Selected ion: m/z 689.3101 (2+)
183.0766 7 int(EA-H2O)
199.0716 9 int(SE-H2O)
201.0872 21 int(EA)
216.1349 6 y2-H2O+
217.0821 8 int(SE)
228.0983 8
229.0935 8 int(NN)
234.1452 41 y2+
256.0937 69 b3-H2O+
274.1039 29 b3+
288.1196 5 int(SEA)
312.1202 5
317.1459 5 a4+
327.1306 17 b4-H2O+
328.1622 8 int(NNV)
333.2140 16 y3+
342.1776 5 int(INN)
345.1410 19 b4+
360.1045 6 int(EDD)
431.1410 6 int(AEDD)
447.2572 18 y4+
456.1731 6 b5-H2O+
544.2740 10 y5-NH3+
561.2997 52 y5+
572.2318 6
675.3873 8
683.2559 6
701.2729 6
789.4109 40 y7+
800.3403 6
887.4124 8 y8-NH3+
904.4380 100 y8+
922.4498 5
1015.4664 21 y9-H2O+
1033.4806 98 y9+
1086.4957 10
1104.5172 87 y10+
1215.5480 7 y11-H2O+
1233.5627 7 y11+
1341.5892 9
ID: GSEAEDDINNVSK - 99%
Modified residues: none | Calculated mass: 1376.6056 Da | Precursor error: +0.1 ppm | Explained intensity: 92% | Bonds covered: 9 of 12 | From protein: Chitin biosynthesis protein CHS5 (CHS5, Q12114) | Location: 589-601 | Neutral mass: 1376.606 Da | Order taken from the database: G1-S2, D7-I8, S12-K13

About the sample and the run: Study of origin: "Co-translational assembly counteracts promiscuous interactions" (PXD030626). The sample was taken from Saccharomyces cerevisiae. Experimental condition: material: affinity pull-down eluate. The proteins underwent trypsin digestion. MS instrument: Orbitrap Fusion Lumos. Peaks come from MaxQuant's processed lists, in which most multiply charged fragments are given as 1+.